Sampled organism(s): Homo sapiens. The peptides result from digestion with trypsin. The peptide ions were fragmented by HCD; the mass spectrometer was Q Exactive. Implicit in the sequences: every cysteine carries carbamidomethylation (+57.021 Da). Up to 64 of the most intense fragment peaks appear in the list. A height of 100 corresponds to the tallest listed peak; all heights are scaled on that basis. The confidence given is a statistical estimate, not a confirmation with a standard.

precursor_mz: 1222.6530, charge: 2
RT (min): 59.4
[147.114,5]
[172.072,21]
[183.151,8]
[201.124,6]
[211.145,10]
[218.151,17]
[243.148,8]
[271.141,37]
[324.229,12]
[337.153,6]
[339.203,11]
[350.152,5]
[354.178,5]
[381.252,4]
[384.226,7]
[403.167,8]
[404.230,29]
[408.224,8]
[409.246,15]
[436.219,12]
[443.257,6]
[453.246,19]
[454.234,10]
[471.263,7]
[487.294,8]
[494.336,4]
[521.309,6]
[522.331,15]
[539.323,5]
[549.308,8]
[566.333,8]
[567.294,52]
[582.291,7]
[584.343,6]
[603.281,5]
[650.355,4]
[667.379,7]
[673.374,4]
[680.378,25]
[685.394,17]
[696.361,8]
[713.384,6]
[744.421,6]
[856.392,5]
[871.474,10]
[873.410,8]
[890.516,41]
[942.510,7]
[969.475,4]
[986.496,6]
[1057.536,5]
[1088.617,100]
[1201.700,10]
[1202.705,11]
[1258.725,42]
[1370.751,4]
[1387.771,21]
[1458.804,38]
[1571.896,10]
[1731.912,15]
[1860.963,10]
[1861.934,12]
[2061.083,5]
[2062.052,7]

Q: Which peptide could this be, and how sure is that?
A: GNVLSLECIAEGLPTPIIYWAK - 99%

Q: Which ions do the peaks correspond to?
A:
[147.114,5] [y1]
[172.072,21] [b2]
[183.151,8] [int. LP-CO]
[201.124,6] [y2-NH3]
[211.145,10] [int. LP]
[218.151,17] [y2]
[243.148,8] [a3]
[271.141,37] [b3]
[324.229,12] [int. PII]
[337.153,6] [none]
[339.203,11] [none]
[350.152,5] [int. YW]
[354.178,5] [none]
[381.252,4] [none]
[384.226,7] [b4]
[403.167,8] [int. LEC]
[404.230,29] [y3]
[408.224,8] [none]
[409.246,15] [int. LPTP]
[436.219,12] [none]
[443.257,6] [none]
[453.246,19] [b5-H2O]
[454.234,10] [b5-NH3]
[471.263,7] [b5]
[487.294,8] [int. PIIY]
[494.336,4] [none]
[521.309,6] [none]
[522.331,15] [int. PTPII]
[539.323,5] [none]
[549.308,8] [none]
[566.333,8] [b6-H2O]
[567.294,52] [y4]
[582.291,7] [none]
[584.343,6] [b6]
[603.281,5] [none]
[650.355,4] [none]
[667.379,7] [none]
[673.374,4] [int. PIIYW]
[680.378,25] [y5]
[685.394,17] [a7]
[696.361,8] [b7-NH3]
[713.384,6] [b7]
[744.421,6] [none]
[856.392,5] [b8-NH3]
[871.474,10] [none]
[873.410,8] [b8]
[890.516,41] [y7]
[942.510,7] [none]
[969.475,4] [b9-NH3]
[986.496,6] [b9]
[1057.536,5] [b10]
[1088.617,100] [y9]
[1201.700,10] [y10]
[1202.705,11] [y10 13C]
[1258.725,42] [y11]
[1370.751,4] [y12-NH3]
[1387.771,21] [y12]
[1458.804,38] [y13]
[1571.896,10] [y14]
[1731.912,15] [y15]
[1860.963,10] [y16]
[1861.934,12] [none]
[2061.083,5] [y18]
[2062.052,7] [none]

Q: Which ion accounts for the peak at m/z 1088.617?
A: The ion at m/z 1088.617 is y9, corresponding to the last 9 residues (PTPIIYWAK), charge 1+.

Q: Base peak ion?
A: The signal at m/z 1088.617 corresponds to y9, namely the last 9 residues (PTPIIYWAK), charge 1+.

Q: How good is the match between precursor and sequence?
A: The m/z should be 1222.6483 in theory, so the error is +3.8 ppm.